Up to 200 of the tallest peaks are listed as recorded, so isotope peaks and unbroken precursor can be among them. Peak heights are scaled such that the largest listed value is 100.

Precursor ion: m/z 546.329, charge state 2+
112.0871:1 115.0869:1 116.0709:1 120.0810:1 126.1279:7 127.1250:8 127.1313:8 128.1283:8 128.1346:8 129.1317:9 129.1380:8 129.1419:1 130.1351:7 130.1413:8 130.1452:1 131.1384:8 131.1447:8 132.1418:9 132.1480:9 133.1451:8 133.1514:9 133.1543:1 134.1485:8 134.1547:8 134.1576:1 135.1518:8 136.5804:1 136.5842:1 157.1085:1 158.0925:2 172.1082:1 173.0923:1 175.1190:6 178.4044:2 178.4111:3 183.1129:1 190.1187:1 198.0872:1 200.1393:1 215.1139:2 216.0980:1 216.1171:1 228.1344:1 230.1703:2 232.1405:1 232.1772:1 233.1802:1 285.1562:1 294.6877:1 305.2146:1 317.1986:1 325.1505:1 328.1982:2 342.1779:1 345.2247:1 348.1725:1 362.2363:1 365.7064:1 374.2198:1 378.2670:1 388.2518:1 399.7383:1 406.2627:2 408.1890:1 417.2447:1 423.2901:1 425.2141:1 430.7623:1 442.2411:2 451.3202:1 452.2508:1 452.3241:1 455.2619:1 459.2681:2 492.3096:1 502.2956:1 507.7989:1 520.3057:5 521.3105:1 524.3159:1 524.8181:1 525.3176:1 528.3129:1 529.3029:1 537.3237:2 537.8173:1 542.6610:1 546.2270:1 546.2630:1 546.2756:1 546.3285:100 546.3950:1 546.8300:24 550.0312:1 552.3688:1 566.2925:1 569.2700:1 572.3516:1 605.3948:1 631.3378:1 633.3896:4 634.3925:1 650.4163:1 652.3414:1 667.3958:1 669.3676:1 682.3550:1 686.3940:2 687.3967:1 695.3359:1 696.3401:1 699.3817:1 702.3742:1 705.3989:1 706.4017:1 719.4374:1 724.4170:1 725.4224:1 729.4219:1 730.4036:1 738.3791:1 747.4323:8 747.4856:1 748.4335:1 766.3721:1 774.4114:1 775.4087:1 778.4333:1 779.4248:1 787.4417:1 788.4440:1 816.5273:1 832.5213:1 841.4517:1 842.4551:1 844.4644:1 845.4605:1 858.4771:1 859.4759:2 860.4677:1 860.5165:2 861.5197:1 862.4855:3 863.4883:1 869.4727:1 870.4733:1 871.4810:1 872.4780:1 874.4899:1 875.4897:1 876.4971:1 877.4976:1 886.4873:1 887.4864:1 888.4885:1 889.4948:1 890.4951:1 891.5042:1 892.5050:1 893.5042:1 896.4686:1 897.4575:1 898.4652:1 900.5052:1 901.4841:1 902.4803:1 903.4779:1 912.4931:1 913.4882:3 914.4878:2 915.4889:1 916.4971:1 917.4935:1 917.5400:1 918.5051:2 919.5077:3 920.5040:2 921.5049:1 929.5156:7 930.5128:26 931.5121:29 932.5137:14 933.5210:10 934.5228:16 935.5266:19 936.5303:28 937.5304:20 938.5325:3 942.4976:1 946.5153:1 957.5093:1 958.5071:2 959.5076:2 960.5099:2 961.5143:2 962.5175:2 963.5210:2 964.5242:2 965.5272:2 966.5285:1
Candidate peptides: {"(tmtpro)-TNLNLGR": 0.99}
Theoretical neutral mass: 1090.6419 Da
Bond coverage: 6 of 6
From protein: Zinc finger protein 330 (ZNF330, Q9Y3S2)
Position in protein: 300-306
Precursor neutral mass: 1090.643 Da
Peptide ends: one end was not made by the enzyme
Matched peaks:
m/z 112.0871: immonium R-NH3
m/z 126.1279: reporter ion
m/z 127.1250: reporter ion
m/z 127.1313: reporter ion
m/z 128.1283: reporter ion
m/z 128.1346: reporter ion
m/z 129.1317: reporter ion
m/z 129.1380: reporter ion
m/z 129.1419: reporter ion
m/z 130.1351: reporter ion
m/z 130.1413: reporter ion
m/z 130.1452: reporter ion
m/z 131.1384: reporter ion
m/z 131.1447: reporter ion
m/z 132.1418: reporter ion
m/z 132.1480: reporter ion
m/z 133.1451: reporter ion
m/z 133.1514: reporter ion
m/z 133.1543: reporter ion
m/z 134.1485: reporter ion
m/z 134.1547: reporter ion
m/z 134.1576: reporter ion
m/z 135.1518: reporter ion
m/z 157.1085: y1-H2O
m/z 158.0925: y1-NH3
m/z 175.1190: y1
m/z 215.1139: y2-NH3
m/z 216.1171: y2-NH3 iso1
m/z 232.1405: y2
m/z 285.1562: NLG internal
m/z 305.2146: tag ion
m/z 328.1982: y3-NH3
m/z 342.1779: NLN internal
m/z 345.2247: y3
m/z 378.2670: a1
m/z 406.2627: b1
m/z 442.2411: y4-NH3
m/z 455.2619: NLNL internal
m/z 459.2681: y4
m/z 492.3096: a2
m/z 502.2956: b2-H2O
m/z 520.3057: b2
m/z 521.3105: b2 iso1
m/z 537.3237: precursor-H2O^2+
m/z 537.8173: precursor-NH3^2+
m/z 546.3285: precursor^2+
m/z 546.8300: precursor^2+ iso1
m/z 572.3516: y5
m/z 605.3948: a3
m/z 633.3896: b3
m/z 634.3925: b3 iso1
m/z 669.3676: y6-NH3
m/z 686.3940: y6
m/z 687.3967: y6 iso1
m/z 719.4374: a4
m/z 729.4219: b4-H2O
m/z 730.4036: b4-NH3
m/z 747.4323: b4
m/z 748.4335: b4 iso1
m/z 832.5213: a5
m/z 860.5165: b5
m/z 861.5197: b5 iso1
m/z 900.5052: b6-NH3
m/z 917.5400: b6

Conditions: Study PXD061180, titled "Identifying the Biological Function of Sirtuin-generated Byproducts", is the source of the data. Sample organism: Homo sapiens. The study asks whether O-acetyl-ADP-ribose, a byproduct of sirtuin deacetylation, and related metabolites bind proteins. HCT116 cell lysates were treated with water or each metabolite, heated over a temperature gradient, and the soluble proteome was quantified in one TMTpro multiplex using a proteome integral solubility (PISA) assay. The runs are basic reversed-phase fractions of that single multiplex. Sample details: strain: HCT116; material: cell lysate; extract: soluble fraction after 48-58 °C heat gradient; multiplexed treatments: water control, O-acetyl-ADP-ribose, ADP-ribose, nicotinamide, NAD, AMP (1 mM each). The proteins were cleaved with trypsin. These are HCD spectra acquired on Orbitrap Fusion Lumos.